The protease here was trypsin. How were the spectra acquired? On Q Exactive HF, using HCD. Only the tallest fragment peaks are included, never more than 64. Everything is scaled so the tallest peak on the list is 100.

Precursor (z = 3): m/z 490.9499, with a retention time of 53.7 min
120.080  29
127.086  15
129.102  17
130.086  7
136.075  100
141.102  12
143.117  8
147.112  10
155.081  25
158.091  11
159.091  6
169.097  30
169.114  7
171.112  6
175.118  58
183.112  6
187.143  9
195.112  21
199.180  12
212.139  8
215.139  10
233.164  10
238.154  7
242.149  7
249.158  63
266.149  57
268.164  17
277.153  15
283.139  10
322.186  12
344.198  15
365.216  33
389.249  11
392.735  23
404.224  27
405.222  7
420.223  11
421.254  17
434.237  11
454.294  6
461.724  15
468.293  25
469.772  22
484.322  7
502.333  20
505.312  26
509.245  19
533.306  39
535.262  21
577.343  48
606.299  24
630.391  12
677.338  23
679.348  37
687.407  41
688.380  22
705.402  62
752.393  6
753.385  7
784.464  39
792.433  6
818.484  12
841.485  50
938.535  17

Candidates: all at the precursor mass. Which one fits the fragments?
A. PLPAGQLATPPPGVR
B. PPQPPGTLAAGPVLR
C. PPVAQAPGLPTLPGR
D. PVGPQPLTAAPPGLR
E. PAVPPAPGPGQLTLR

It's E: PAVPPAPGPGQLTLR. Matches among the b and y ions: 2 for A, 5 for B, 4 for C, 2 for D and 14 for E.

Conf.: firm
Fragment matches:
141.102	a2
158.091	y1-NH3
169.097	b2
175.118	y1
266.149	internal PPA
268.164	b3
283.139	internal PGQ
365.216	b4
389.249	y3
392.735	y7++
420.223	internal PPAPG
469.772	y9++
484.322	y4-H2O
502.333	y4
505.312	a6
533.306	b6
630.391	y5
687.407	y6
784.464	y7
841.485	y8
938.535	y9